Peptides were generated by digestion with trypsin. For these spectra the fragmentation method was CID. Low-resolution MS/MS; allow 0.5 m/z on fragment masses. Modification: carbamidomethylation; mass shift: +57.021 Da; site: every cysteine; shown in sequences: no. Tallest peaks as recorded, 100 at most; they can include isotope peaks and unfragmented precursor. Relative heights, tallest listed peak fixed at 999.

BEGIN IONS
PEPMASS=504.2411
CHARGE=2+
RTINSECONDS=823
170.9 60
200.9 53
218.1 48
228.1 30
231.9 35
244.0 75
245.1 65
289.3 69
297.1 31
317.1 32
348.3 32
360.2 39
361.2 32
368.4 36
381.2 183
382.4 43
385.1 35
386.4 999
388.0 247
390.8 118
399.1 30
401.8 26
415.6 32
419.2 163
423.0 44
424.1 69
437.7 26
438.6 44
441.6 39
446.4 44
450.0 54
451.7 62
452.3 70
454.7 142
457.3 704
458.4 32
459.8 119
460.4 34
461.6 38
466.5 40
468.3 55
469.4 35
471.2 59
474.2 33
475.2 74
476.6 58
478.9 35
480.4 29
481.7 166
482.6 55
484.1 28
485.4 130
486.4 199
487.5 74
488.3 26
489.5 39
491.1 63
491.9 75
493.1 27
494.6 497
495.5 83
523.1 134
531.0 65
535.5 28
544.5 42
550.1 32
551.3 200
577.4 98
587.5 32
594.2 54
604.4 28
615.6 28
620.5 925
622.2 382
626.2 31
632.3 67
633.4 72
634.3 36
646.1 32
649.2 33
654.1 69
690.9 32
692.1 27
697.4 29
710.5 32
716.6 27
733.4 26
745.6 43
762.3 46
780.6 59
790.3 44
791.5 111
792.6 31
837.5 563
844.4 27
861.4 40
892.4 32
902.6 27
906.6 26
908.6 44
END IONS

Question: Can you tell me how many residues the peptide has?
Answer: The peptide has 10 residues.

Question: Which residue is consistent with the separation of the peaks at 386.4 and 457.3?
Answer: The spacing of 70.9 matches alanine (A), whose residue mass is 71.0.

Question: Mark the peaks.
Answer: y_4 386.4, y_6 620.5, y_5 457.3, y_8 837.5, b_6 622.2, b_4 388.0, b_5 551.3, y_8(2+) 419.2, y_9(2+) 454.7, y_7(2+) 390.8, y_3 289.3, a_4 360.2, y_5 iso1 458.4, b_6-H2O 604.4

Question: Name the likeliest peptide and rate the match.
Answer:
#1 VAGCYAPGGR, almost certain, 99%

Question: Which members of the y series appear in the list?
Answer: y3, y4, y5, y6, y7, y8 and y9.